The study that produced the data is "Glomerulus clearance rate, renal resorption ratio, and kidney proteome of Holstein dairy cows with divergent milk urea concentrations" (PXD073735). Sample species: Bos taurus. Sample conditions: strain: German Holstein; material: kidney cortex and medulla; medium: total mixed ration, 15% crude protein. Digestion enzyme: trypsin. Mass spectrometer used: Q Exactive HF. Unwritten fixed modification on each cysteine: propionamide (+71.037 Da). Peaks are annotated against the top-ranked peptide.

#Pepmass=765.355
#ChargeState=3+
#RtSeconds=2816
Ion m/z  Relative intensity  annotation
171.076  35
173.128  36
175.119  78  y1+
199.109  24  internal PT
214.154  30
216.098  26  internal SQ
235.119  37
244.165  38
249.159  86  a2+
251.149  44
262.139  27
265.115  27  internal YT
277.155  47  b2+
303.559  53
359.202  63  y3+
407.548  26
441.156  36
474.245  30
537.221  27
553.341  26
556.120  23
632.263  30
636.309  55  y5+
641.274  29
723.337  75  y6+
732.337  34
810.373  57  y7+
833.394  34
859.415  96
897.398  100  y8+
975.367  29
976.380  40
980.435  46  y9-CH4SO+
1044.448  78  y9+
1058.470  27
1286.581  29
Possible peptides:
1) LYTSPTWSQSVM(ox)SSSYNPSR [0.90]
PTMs: oxidation on M12; Formula: C99H148N26O35S; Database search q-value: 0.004; From protein: Galectin-3-binding protein (LGALS3BP, A7E3W2); Location: 408-427; Precursor neutral mass: 2293.043 Da; Order not fixed by the main ion series: L1-Y2, T3-V11, Y16-N17, P18-S19